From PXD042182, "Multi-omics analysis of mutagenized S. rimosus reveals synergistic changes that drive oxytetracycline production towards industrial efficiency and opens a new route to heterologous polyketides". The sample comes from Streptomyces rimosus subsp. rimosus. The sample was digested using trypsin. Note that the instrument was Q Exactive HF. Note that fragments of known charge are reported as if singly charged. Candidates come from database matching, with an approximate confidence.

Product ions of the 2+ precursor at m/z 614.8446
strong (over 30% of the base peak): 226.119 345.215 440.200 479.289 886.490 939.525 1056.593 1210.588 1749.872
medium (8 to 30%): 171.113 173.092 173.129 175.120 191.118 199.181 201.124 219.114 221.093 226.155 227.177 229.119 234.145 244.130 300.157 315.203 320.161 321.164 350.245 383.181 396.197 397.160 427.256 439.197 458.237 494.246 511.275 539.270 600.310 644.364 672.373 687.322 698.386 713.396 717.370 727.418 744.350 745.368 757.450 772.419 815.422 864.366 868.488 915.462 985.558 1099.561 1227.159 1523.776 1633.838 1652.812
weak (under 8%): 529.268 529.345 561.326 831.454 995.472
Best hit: ATAVELDALPTK - secure, 99%
Molecular formula: C54H93N13O19
Error: +2.9 ppm
Backbone bonds with an ion: 6 of 11
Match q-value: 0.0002
Species: Streptomyces rimosus
Neutral mass: 1227.675 Da
Stretches of unproven order: A1-T2, D7-L9, P10-K12
Fragment annotation:
y3 +PTK 345.215
y6 +DAL 644.364
y7 +L 757.450
y8 +E 886.490
y9 +V 985.558
y10 +A 1056.593
b2 +AT 173.092
b3 +A 244.130
b3-H2O 226.119
internal AVE 300.157